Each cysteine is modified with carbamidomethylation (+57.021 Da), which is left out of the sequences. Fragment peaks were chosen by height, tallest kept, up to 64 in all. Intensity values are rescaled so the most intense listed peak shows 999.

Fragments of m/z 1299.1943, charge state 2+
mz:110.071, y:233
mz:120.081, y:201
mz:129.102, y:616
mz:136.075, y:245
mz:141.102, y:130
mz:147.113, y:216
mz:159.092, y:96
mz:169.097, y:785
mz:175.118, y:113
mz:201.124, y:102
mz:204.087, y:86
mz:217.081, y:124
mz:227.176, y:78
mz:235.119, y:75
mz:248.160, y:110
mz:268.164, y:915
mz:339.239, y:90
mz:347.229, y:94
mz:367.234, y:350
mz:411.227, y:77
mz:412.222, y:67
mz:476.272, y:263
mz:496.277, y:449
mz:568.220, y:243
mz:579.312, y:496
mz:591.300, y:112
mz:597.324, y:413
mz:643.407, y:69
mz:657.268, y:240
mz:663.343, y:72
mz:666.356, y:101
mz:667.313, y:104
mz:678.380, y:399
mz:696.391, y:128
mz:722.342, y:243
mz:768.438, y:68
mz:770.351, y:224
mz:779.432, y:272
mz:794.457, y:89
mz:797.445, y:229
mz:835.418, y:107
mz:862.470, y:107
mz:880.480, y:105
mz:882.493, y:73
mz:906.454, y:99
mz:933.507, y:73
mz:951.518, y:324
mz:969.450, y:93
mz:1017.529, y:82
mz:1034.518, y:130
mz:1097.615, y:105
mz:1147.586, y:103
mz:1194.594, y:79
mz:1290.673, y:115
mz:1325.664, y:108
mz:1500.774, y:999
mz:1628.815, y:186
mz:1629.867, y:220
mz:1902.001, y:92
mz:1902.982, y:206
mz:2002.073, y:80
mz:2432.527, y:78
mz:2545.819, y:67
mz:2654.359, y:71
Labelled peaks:
129.102  y1-H2O
141.102  a2
147.113  y1
169.097  b2
201.124  internal-TV
248.160  y2
268.164  b3
339.239  a4
347.229  y3
367.234  b4
476.272  y4
496.277  b5
579.312  b6-H2O
591.300  y5
597.324  b6
666.356  internal-PQQIQA
678.380  b7-H2O
696.391  b7
722.342  y6
779.432  b8-H2O
797.445  b8
835.418  y7
880.480  b9-H2O
906.454  y8
1034.518  y9
1097.615  b11
1147.586  y10
1290.673  precursor-NH3++
1500.774  y13
1902.001  y17
Assignment: PAVVETVTTAKPQQIQALMDEVTK
P(correct): 99%
Alternative assignments: none in contention
Mass error: -1.6 ppm
Explained intensity: 66%
Bonds covered: 18 of 23
Precursor neutral mass: 2596.374 Da

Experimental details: Material from Homo sapiens was analysed. The sample: run type: fraction series; strain: HCCLM3; material: cells; health: hepatocellular carcinoma; method: Q Exactive, data-dependent LC-MS/MS. Precursor fragmentation: HCD.